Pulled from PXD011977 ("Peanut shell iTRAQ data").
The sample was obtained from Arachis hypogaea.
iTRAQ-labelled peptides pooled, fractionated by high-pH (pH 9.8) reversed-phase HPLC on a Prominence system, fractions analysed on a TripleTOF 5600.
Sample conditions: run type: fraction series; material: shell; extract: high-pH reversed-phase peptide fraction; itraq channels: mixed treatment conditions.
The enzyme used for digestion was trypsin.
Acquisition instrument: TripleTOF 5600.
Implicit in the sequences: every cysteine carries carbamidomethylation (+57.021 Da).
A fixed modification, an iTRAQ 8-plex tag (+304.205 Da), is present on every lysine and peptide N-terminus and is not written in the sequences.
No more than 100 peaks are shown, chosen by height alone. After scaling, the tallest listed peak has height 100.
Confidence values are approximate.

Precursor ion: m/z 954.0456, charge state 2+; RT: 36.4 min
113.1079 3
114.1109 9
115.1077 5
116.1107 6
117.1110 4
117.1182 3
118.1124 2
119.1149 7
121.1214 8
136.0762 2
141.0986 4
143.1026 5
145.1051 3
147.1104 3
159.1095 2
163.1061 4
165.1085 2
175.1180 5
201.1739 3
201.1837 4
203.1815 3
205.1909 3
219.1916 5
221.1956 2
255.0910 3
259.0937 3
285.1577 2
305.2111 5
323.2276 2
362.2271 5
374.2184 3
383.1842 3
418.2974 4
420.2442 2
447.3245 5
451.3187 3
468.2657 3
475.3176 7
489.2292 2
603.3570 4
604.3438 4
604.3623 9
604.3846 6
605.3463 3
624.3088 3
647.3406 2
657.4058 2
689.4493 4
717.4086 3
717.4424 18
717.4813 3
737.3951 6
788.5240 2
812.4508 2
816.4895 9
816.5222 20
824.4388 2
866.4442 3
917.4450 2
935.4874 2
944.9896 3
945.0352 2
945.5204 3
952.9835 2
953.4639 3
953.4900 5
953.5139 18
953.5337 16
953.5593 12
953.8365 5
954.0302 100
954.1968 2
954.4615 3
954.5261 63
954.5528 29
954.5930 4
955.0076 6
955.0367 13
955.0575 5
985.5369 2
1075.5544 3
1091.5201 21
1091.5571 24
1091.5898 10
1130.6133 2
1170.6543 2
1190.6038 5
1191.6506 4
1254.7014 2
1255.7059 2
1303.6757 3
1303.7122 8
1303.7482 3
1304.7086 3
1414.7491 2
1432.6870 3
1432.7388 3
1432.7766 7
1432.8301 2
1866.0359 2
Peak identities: [(113.1079, "tag reporter"), (114.1109, "tag reporter"), (115.1077, "tag reporter"), (116.1107, "tag reporter"), (117.1110, "tag reporter"), (117.1182, "tag reporter"), (118.1124, "tag reporter"), (119.1149, "tag reporter"), (121.1214, "tag reporter"), (136.0762, "immonium Y"), (175.1180, "y1"), (305.2111, "tag ion"), (362.2271, "b1"), (374.2184, "y3"), (447.3245, "a2"), (475.3176, "b2"), (489.2292, "y8-NH3^2"), (604.3623, "b3"), (624.3088, "y5"), (689.4493, "a4"), (717.4424, "b4"), (737.3951, "y6"), (816.5222, "b5"), (866.4442, "y7"), (945.0352, "prec-H2O^2"), (945.5204, "prec-NH3^2"), (954.0302, "prec^2"), (954.5261, "prec^2 iso1"), (1091.5571, "y9"), (1170.6543, "b8"), (1190.6038, "y10"), (1303.7122, "y11"), (1304.7086, "y11 iso1"), (1414.7491, "y12-H2O"), (1432.7388, "y12")]
First choice: GLELVPQELYSQAR (confidence 0.99)
Formula: C78[13C]7H139N22[15N]O26 | Precursor error: +15.7 ppm | Matched intensity: 54% | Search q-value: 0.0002 | Neutral mass: 1906.077 Da